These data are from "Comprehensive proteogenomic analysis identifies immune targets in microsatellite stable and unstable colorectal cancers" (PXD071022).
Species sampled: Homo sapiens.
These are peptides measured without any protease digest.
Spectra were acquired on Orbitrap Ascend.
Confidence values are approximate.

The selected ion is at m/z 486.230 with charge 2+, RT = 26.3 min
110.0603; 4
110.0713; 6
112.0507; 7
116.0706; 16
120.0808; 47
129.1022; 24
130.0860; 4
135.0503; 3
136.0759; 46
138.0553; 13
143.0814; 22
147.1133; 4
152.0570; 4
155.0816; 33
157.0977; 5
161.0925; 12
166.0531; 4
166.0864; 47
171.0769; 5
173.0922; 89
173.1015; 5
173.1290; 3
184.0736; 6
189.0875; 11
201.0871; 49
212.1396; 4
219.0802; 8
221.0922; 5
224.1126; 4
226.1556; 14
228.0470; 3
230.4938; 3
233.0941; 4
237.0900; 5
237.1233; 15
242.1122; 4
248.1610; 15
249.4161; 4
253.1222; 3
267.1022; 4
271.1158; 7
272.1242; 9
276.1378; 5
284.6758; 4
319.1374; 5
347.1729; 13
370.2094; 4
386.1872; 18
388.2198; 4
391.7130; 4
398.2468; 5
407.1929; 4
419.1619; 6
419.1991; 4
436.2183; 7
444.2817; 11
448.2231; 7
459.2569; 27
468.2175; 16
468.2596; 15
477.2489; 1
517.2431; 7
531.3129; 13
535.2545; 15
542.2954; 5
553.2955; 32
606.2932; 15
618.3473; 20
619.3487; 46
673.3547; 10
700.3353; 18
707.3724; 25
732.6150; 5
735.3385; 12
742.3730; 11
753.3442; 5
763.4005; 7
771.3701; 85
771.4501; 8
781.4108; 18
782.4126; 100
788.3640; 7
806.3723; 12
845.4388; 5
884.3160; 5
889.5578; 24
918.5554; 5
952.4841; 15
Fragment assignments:
y1 166.0864
y2 237.1233
y5 553.2955
y6 700.3353
y7 771.3701
y7++ 386.1872
b2 201.0871
b3 272.1242
b4 419.1619
b7 735.3385
b8 806.3723
y4-H2O 407.1929
y7-CH4SO 707.3724
b8-CH4SO 742.3730
b8-H2O 788.3640
a2 173.0922
internal-AM(+15.99)K 347.1729
internal-KTSA 388.2198
internal-AM(+15.99)KT 448.2231
immonium F 120.0808
Match: AEAM(+15.99)KTSAF
How sure: firm
Other contenders: none
Monoisotopic mass: 970.4430 Da | Cleavages seen: 5 of 8 | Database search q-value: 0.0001 | Source protein: Activating signal cointegrator 1 complex subunit 3 (ASCC3, Q8N3C0) | Order not shown by the fragments: A1-E2, K5-S7